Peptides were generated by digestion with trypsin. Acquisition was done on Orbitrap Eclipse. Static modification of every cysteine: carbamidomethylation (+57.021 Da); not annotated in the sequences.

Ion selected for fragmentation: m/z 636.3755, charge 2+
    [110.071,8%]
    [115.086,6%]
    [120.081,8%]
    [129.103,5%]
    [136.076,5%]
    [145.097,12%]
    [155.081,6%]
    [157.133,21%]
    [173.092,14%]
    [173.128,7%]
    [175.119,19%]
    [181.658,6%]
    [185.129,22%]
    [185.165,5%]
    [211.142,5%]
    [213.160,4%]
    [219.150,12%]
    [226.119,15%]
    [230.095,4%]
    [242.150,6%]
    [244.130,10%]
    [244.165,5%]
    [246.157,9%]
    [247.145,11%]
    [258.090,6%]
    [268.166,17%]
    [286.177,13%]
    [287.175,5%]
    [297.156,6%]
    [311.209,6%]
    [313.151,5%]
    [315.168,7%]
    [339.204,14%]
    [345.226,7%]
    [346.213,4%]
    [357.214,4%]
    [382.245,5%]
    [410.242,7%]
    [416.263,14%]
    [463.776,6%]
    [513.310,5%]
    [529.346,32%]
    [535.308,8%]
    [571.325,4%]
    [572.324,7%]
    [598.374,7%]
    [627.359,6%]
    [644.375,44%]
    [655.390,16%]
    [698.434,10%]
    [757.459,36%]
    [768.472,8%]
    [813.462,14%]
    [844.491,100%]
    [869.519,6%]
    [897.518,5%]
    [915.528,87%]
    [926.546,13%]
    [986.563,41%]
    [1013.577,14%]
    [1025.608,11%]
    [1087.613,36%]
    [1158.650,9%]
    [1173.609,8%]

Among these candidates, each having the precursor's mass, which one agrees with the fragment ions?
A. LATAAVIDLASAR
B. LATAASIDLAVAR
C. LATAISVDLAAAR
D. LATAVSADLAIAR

The peptide is LATAASIDLAVAR (B).

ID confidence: good
Assigned peaks: internal AT-CO (145.097), internal AT-H2O (155.081), a2 (157.133), internal AT (173.092), y1 (175.119), b2 (185.129), internal ATA-H2O (226.119), internal AVA (242.150), internal ATA (244.130), y2 (246.157), b3-H2O (268.166), b3 (286.177), internal ATAA (315.168), b4-H2O (339.204), y3 (345.226), b4 (357.214), b5-H2O (410.242), y4 (416.263), y5 (529.346), y11-H2O++ (535.308), y6 (644.375), y7 (757.459), y8 (844.491), y9-H2O (897.518), y9 (915.528), y10 (986.563), y11 (1087.613), y12 (1158.650)